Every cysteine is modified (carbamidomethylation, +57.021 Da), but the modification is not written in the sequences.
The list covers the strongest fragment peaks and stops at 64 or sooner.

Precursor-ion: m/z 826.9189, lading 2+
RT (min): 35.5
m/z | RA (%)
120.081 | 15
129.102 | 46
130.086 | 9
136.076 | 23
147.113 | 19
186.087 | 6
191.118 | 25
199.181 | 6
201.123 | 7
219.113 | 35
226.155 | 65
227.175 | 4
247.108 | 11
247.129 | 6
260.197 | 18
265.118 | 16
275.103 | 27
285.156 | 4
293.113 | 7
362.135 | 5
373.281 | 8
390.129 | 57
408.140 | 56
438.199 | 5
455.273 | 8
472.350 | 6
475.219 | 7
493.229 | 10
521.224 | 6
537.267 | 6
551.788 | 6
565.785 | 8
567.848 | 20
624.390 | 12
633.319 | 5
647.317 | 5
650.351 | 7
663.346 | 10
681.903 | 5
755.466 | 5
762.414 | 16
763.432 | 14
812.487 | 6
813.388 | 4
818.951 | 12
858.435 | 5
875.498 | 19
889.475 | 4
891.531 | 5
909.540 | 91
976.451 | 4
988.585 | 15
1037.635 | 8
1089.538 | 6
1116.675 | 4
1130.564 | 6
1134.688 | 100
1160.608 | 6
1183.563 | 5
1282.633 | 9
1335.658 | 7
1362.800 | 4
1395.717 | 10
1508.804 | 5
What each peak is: {"247.129": "y2", "858.435": "y7", "1335.658": "y11", "219.113": "b2", "1130.564": "b10", "565.785": "b10 2+", "647.317": "b11 2+", "191.118": "a2", "120.081": "immonium F", "136.076": "immonium Y"}
Match: AFVGEYKPTHYLLD (weak, 50%)

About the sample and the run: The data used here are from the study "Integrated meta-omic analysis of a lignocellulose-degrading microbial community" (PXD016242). Sample conditions: organism: SEM1b microbial consortium (Ruminiclostridium thermocellum, Coprothermobacter proteolyticus, Methanothermobacter thermautotrophicus and others); material: cells from culture; medium: spruce cellulose medium; time: 23 h. Enzyme: trypsin. Fragment spectra were generated by HCD and measured on Q Exactive.